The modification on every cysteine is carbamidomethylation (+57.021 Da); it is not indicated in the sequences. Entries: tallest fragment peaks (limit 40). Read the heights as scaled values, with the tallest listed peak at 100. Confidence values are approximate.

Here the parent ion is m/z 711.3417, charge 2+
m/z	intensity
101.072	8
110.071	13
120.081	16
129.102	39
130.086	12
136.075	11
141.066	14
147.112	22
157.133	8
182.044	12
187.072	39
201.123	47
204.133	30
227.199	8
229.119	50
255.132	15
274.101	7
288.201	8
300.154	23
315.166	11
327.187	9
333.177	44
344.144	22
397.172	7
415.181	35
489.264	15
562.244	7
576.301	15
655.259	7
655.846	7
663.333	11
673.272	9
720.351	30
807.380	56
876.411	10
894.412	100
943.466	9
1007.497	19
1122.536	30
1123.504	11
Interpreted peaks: 147.11 = y1 +K | 204.13 = y2 +G | 333.18 = y3 +E | 489.26 = y5 +GV | 576.30 = y6 +S | 663.33 = y7 +S | 720.35 = y8 +G | 807.38 = y9 +S | 894.41 = y10 +S | 1007.50 = y11 +L | 1122.54 = y12 +D | 187.07 = b2 +AD | 300.15 = b3 +I | 415.18 = b4 +D | 129.10 = y1-H2O | 130.09 = y1-NH3 | 315.17 = y3-H2O | 876.41 = y10-H2O | 397.17 = b4-H2O | 201.12 = internal-LS | 229.12 = internal-DI | 344.14 = internal-DID
Proposed peptide: ADIDLSSGSSGVEGK, very high
Mods: none
Calculated monoisotopic mass: 1420.6682 Da
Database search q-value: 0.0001
Neutral mass: 1420.669 Da
Order not fixed by the main ion series: A1-D2, G11-V12

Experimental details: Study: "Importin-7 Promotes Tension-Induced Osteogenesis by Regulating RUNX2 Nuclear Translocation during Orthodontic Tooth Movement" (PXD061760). Organism: Rattus norvegicus. Experimental condition: material: bone marrow mesenchymal stem cells (lysate); pull-down: anti-IPO7 antibody; extract: immunoprecipitate. Enzyme used for proteolysis: trypsin. Instrument = Q Exactive. Note that fragments of known charge are reported as if singly charged.